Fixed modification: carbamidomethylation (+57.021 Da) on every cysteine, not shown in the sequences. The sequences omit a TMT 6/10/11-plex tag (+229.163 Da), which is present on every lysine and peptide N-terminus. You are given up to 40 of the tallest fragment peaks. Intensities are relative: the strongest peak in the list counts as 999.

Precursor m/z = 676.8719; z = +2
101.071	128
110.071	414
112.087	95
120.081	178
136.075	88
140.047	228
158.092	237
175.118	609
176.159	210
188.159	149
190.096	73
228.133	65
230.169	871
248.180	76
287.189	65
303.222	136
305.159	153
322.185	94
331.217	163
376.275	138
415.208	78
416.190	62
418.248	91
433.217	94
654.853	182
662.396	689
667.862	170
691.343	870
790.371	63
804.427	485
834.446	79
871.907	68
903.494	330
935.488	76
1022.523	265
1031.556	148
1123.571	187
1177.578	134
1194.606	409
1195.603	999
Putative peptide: TSTGDIVQFR (99%)
Modified residues: only the fixed ones | Formula: C56[13C]4H98N15[15N]O19 | Calculated monoisotopic mass: 1351.7299 Da | Bonds covered: 8 of 9 | Source protein: DNA-directed RNA polymerase subunit (NEMVEDRAFT_v1g190300, A7SJ34) | Protein positions: 891-900
Peak annotations:
ion	m/z
immonium Q	101.071
immonium R-NH3	112.087
immonium F	120.081
y1-NH3	158.092
y1	175.118
internal VQ	228.133
tag ion	230.169
a1	303.222
y2-NH3	305.159
y2	322.185
b1	331.217
b2	418.248
y3-NH3	433.217
y5	662.396
precursor-H2O++	667.862
b5	691.343
b6	804.427
y7	834.446
b7	903.494
y8	935.488
y9	1022.523
b8	1031.556

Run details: The biological source of the sample is Nematostella vectensis. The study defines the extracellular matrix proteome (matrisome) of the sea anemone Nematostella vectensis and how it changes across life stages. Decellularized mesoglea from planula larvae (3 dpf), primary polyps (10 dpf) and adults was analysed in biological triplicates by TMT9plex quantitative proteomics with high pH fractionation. Sample details: material: decellularized mesoglea (extracellular matrix). Peptides were generated by digestion with trypsin. Mass spectrometer: Q Exactive.